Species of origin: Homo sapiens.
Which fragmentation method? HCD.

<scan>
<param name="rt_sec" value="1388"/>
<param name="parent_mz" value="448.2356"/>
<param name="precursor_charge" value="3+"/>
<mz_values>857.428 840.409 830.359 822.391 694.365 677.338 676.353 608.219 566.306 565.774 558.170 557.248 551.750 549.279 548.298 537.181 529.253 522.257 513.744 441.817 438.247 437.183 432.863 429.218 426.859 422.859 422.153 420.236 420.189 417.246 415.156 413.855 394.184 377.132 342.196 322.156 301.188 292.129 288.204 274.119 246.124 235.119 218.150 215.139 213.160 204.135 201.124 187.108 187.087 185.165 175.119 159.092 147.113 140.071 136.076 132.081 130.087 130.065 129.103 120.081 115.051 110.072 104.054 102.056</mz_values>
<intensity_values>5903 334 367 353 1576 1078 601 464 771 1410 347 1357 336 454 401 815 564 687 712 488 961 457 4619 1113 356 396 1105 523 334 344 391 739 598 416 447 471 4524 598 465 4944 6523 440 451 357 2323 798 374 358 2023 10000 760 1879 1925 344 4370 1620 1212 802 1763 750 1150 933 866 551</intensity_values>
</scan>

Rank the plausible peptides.
LVSWYQQHPGK (confidence 99%)

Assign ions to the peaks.
147.113 y1+
204.135 y2+
301.188 y3+
438.247 y4+
566.306 y5+
694.365 y6+
857.428 y7+
429.218 y7++
522.257 y8++
565.774 y9++
213.160 b2+
129.103 y1-H2O+
130.087 y1-NH3+
187.108 y2-NH3+
420.236 y4-H2O+
549.279 y5-NH3+
677.338 y6-NH3+
840.409 y7-NH3+
513.744 y8-NH3++
185.165 a2+
235.119 internal HP
246.124 internal SW-CO
274.119 internal SW
292.129 internal YQ
394.184 internal QQH
420.189 internal YQQ
437.183 internal SWY
557.248 internal YQQH
110.072 imm(H)
136.076 imm(Y)
159.092 imm(W)

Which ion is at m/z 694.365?
m/z 694.365, ion y6+, the last 6 residues (QQHPGK), charge 1+.